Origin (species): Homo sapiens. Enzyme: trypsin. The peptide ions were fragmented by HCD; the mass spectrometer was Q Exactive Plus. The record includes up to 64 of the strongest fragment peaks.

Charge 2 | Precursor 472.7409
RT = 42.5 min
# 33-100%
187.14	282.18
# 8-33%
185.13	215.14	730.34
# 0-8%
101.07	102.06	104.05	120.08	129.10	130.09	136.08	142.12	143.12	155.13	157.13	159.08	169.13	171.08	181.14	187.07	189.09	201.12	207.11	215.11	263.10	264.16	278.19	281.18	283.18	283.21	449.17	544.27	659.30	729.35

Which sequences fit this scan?
TLADFDPR(+10), probability 99%

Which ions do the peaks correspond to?
282.18 [y2], 187.14 [a2], 730.34 [y6], 215.14 [b2], 185.13 [y1], 659.30 [y5], 544.27 [y4], 120.08 [immonium F], 187.07 [AD internal], 159.08 [AD-CO internal], 449.17 [ADFD internal], 263.10 [DF internal]

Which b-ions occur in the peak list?
b2.

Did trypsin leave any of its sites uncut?
None present.

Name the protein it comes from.
Ephrin type-A receptor 2 (EPHA2, P29317), residues 883 to 890.

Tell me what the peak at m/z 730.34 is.
The peak at m/z 730.34 belongs to y6, i.e. the last 6 residues (ADFDPR), charge 1+.